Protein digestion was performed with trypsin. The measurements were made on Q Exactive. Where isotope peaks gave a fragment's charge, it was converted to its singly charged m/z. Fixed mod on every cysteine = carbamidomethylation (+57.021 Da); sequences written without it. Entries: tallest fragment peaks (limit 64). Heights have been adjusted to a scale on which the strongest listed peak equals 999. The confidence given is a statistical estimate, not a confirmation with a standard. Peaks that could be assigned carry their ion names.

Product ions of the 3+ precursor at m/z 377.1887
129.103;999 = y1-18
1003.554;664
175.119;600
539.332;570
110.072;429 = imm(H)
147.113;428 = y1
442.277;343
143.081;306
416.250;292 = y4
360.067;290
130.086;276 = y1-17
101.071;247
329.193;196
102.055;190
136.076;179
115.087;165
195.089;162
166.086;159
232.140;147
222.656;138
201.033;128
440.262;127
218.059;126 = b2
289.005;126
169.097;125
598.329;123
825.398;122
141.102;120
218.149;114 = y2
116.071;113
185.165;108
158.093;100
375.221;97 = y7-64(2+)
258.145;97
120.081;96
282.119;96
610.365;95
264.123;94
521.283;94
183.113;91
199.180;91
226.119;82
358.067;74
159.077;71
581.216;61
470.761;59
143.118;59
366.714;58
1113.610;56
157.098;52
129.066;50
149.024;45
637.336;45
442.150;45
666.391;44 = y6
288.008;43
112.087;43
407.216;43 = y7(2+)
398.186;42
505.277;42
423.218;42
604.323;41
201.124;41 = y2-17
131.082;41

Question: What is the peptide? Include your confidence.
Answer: GCVM[Oxidation]IHPTAK
Match confidence: very strong, 99%